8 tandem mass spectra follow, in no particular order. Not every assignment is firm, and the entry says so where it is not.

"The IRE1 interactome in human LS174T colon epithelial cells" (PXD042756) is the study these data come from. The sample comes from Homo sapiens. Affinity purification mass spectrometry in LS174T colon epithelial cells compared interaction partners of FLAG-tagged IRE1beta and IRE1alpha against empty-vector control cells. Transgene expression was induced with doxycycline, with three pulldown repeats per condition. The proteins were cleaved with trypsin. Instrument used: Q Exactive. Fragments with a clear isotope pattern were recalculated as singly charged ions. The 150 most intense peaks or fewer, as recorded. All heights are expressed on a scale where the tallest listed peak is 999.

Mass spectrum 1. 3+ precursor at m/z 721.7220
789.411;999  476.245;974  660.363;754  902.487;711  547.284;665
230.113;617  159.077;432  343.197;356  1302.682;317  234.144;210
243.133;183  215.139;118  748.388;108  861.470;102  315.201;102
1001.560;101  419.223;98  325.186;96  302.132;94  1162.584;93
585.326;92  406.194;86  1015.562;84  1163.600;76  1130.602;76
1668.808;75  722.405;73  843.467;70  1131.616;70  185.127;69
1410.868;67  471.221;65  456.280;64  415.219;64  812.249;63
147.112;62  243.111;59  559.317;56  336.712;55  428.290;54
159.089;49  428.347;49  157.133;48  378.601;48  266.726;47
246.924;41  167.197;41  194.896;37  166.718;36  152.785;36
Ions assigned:
- y1 +K, 147.112
- y2 +S, 234.144
- y4 +NA, 419.223
- y5 +G, 476.245
- y6 +A, 547.284
- y7 +L, 660.363
- y8 +E, 789.411
- y9 +L, 902.487
- y10 +V, 1001.560
- y11 +E, 1130.602
- y13 +TA, 1302.682
- b2 +SA, 159.077
- b3 +A, 230.113
- b4 +I, 343.197
- b5 +L, 456.280
- b6 +E, 585.326
- b7 +Y, 748.388
- b8 +L, 861.470
- b11 +TAE, 1162.584
- b4-H2O, 325.186
- b8-H2O, 843.467
- a4, 315.201
- int. AI-CO, 157.133
- int. AI, 185.127
- int. LT, 215.139
- int. LE, 243.133
- int. TAE, 302.132
- int. LEY, 406.194
- int. LTAE, 415.219
Ranked matches:
- SAAILEYLTAEVLELAGNASK (0.99)
Chemical formula: C96H159N23O33

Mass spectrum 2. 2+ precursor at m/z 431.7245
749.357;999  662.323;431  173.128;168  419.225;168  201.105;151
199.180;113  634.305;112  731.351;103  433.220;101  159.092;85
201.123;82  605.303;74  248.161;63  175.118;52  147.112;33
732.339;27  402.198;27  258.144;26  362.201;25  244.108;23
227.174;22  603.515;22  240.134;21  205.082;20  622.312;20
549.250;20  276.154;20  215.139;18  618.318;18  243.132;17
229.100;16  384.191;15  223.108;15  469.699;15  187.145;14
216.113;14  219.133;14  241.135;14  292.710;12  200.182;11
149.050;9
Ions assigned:
- y1 +K, 147.112
- y2 +T, 248.161
- y3 +N, 362.201
- y4 +G, 419.225
- y5 +W, 605.303
- y6 +G, 662.323
- y7 +S, 749.357
- b2 +IS, 201.123
- b3 +G, 258.144
- y4-NH3, 402.198
- y7-H2O, 731.351
- b3-H2O, 240.134
- a2, 173.128
- int. GW-CO, 216.113
- int. GW, 244.108
- imm(W), 159.092
Ranked matches:
- ISGWGNTK (0.99)
Chemical formula: C38H59N11O12

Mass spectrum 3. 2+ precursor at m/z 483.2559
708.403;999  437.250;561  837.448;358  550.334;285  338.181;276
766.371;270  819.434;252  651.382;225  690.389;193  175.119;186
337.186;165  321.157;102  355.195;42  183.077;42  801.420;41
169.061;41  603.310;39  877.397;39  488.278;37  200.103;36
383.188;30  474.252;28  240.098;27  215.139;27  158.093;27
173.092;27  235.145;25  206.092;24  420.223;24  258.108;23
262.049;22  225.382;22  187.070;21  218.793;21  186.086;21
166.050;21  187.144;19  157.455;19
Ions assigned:
- y1 +R, 175.119
- y2 +Y, 338.181
- y3 +V, 437.250
- y4 +I, 550.334
- y5 +T, 651.382
- y6 +G, 708.403
- y7 +E, 837.448
- b3 +GAE, 258.108
- y1-NH3, 158.093
- y2-NH3, 321.157
- y3-NH3, 420.223
- y6-H2O, 690.389
- y7-H2O, 819.434
- b3-H2O, 240.098
- parent-H2O++, 474.252
- int. EG-H2O, 169.061
- int. EG, 187.070
- int. TI-CO, 187.144
- int. TI, 215.139
Ranked matches:
- GAEGTIVYR (0.99)
Chemical formula: C42H68N12O14
Protein match: Serine/threonine-protein kinase/endoribonuclease IRE1 (ERN1, O75460)

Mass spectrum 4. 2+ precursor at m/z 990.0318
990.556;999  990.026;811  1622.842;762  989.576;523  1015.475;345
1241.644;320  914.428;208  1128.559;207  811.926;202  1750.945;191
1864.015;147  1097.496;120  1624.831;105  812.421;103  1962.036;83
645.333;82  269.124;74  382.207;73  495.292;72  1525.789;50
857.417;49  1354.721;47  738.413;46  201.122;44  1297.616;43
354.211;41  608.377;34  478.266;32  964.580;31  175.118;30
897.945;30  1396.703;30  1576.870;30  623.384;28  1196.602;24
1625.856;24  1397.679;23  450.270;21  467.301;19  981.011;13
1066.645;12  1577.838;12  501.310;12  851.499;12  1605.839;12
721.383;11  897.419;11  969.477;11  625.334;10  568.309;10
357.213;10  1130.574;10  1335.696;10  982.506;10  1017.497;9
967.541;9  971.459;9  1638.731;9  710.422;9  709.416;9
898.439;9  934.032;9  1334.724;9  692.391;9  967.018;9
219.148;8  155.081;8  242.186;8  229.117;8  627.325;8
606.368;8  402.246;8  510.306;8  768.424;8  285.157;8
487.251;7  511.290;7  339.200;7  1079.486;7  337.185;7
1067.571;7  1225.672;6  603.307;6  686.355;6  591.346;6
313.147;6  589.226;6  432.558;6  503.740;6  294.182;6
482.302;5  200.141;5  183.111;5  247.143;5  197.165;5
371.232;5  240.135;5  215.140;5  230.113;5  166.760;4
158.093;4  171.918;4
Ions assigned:
- y1 +R, 175.118
- y4 +GLG, 402.246
- y6 +S(+27.99)Q, 645.333
- y8 +PD, 857.417
- y9 +G, 914.428
- y10 +T, 1015.475
- y11 +I, 1128.559
- y12 +L, 1241.644
- y13 +I, 1354.721
- y15 +GN, 1525.789
- y16 +P, 1622.842
- y16++, 811.926
- y17 +K, 1750.945
- y18 +L, 1864.015
- b2 +DL, 229.117
- b3 +K, 357.213
- b5 +PG, 511.290
- b6 +N, 625.334
- b7 +I, 738.413
- b8 +L, 851.499
- b9 +I, 964.580
- b13, 1334.724
- y1-NH3, 158.093
- y6-H2O, 627.325
- y16-NH3, 1605.839
- b3-H2O, 339.200
- b7-NH3, 721.383
- a2, 201.122
- a7, 710.422
- parent-H2O++, 981.011
- parent++, 990.026
- int. PG, 155.081
- int. IT, 215.140
- int. LK, 242.186
- int. PGN, 269.124
- int. GNI, 285.157
- int. PGNI, 382.207
- int. PGNIL, 495.292
- int. PGNILI, 608.377
- y16++ iso1, 812.421
Ranked matches:
- DLKPGNILITGPDS(+27.99)QGLGR (0.85)
Chemical formula: C85H143N25O29
Protein match: Serine/threonine-protein kinase/endoribonuclease IRE2 (ERN2, Q76MJ5)

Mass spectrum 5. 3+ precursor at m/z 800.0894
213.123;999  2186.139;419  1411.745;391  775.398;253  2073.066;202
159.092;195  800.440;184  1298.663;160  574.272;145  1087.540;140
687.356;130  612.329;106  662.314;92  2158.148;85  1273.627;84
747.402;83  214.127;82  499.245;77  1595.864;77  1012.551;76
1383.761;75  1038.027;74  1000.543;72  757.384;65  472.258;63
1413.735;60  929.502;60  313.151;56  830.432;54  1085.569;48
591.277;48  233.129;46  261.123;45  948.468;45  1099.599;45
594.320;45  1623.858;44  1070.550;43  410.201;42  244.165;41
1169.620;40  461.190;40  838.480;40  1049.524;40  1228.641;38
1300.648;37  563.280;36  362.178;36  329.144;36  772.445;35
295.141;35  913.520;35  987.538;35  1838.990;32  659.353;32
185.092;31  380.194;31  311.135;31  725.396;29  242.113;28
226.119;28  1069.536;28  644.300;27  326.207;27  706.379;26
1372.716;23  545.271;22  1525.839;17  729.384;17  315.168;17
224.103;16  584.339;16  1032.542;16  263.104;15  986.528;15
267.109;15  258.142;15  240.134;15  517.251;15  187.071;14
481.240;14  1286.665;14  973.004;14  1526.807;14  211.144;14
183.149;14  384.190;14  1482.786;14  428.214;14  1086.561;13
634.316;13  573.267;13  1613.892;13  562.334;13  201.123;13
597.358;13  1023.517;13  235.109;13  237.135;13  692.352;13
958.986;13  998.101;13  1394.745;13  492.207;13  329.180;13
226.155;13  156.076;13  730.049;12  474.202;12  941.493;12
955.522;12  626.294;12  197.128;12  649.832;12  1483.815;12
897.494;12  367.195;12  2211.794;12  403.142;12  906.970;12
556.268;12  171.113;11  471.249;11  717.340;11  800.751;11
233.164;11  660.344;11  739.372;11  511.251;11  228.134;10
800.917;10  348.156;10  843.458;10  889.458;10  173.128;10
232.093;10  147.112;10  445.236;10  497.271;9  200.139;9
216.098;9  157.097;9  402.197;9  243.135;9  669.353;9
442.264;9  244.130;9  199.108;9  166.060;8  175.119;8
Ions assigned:
- y2 +PP, 213.123
- y3 +L, 326.207
- y9, 1012.551
- y13, 1526.807
- y14 +P, 1623.858
- b2 +YP, 261.123
- b3 +S, 348.156
- b5 +GS, 492.207
- b6 +V, 591.277
- b7 +A, 662.314
- b8 +L, 775.398
- b11 +PSQ, 1087.540
- b12 +W, 1273.627
- b19, 2073.066
- b20 +L, 2186.139
- b5-H2O, 474.202
- b6-H2O, 573.267
- b7-H2O, 644.300
- b8-H2O, 757.384
- b11-H2O, 1069.536
- a2, 233.129
- a6, 563.280
- a7, 634.316
- a8, 747.402
- a20, 2158.148
- int. PS-CO, 157.097
- int. VA, 171.113
- int. LP-CO, 183.149
- int. PS, 185.092
- int. LP, 211.144
- int. SQ, 216.098
- int. PSG-H2O, 224.103
- int. GSV-H2O, 226.119
- int. SGS, 232.093
- int. SVA-H2O, 240.134
- int. PSG, 242.113
- int. EL, 243.135
- int. GSV, 244.130
- int. SVA, 258.142
- int. HE, 267.109
- int. PSQ-H2O, 295.141
- int. PSQ, 313.151
- int. GSVA, 315.168
- int. PSGS, 329.144
- int. HEL, 380.194
- int. PSGSV, 428.214
- int. GHHE, 461.190
- int. HHEL, 517.251
- int. PSQWLL, 725.396
- imm(W), 159.092
- y2 iso1, 214.127
Ranked matches:
- YPSGSVALPSQWLLIGHHELPP (0.90)
Chemical formula: C113H168N28O30
Protein match: Serine/threonine-protein kinase/endoribonuclease IRE2 (ERN2, Q76MJ5)

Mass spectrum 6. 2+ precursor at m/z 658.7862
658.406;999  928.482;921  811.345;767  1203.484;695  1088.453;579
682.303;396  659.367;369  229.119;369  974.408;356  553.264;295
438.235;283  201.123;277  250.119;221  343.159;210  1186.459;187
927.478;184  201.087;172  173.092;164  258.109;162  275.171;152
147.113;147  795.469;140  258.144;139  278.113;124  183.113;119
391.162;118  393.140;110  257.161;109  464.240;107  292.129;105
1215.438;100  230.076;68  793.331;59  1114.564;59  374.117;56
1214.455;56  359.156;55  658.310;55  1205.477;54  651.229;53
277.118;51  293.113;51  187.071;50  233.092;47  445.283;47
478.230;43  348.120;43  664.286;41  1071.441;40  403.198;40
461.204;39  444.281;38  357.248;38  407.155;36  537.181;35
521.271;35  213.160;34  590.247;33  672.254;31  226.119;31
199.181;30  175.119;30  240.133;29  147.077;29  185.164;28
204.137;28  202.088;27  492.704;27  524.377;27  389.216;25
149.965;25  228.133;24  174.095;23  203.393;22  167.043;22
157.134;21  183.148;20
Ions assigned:
- y1 +K, 147.113
- y2 +Q, 275.171
- y3 +Y, 438.235
- y4 +D, 553.264
- y5 +E, 682.303
- y6 +E, 811.345
- y7 +Y, 974.408
- y8 +N, 1088.453
- y9 +D, 1203.484
- b2 +ID, 229.119
- b3 +N, 343.159
- y2-H2O, 257.161
- y2-NH3, 258.144
- y5-H2O, 664.286
- y6-H2O, 793.331
- y9-NH3, 1186.459
- a2, 201.123
- int. DN, 230.076
- int. NY-CO, 250.119
- int. NY, 278.113
- int. YQ, 292.129
- int. YE, 293.113
- int. EED, 374.117
- int. DNY, 393.140
- int. NYE, 407.155
- int. YEED, 537.181
Ranked matches:
- IDNYEEDYQK (0.99)
Chemical formula: C57H81N13O23
Protein match: Spectrin beta chain, non-erythrocytic 1 (SPTBN1, Q01082)

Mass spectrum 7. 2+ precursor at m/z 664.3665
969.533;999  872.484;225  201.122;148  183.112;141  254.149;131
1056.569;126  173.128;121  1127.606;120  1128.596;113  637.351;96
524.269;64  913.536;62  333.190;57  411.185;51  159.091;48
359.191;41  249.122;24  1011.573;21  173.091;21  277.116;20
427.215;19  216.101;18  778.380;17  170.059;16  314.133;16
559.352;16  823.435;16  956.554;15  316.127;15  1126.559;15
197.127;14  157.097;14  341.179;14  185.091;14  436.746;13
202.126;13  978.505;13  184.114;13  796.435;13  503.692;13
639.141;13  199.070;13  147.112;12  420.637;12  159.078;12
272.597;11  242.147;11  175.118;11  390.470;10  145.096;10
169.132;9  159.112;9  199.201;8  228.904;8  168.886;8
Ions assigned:
- y1 +K, 147.112
- y2 +W, 333.190
- y4 +LI, 559.352
- y7 +PTD, 872.484
- y7++, 436.746
- y8 +P, 969.533
- y9 +S, 1056.569
- y10 +A, 1127.606
- b2 +VT, 201.122
- b4 +AS, 359.191
- b2-H2O, 183.112
- b3-H2O, 254.149
- b4-H2O, 341.179
- a2, 173.128
- int. TA-CO, 145.096
- int. SP-CO, 157.097
- int. TA, 173.091
- int. SP, 185.091
- int. PTD, 314.133
- int. PPTD, 411.185
- int. PTDL, 427.215
- int. PPTDL, 524.269
- int. PPTDLI, 637.351
- imm(W), 159.091
- b2-H2O iso1, 184.114
- b2 iso1, 202.126
Ranked matches:
- VTASPPTDLIWK (0.99)
Chemical formula: C62H98N14O18
Protein match: Lamin-B1 (LMNB1, P20700)

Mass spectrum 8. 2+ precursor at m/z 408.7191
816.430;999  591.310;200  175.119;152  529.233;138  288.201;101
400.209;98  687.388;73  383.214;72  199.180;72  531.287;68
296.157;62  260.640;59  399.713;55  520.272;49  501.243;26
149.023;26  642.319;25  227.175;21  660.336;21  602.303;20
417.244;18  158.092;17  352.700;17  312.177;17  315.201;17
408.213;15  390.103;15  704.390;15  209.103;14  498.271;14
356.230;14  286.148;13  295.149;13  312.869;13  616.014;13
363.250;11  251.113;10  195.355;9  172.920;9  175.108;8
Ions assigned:
- y1 +R, 175.119
- y2 +L, 288.201
- y3 +E, 417.244
- y6 +DAG, 660.336
- b5, 529.233
- b6 +L, 642.319
- y1-NH3, 158.092
- a5, 501.243
- parent-H2O++, 399.713
- parent-NH3++, 400.209
- parent, 816.430
Ranked matches:
- RDAGELR (0.80)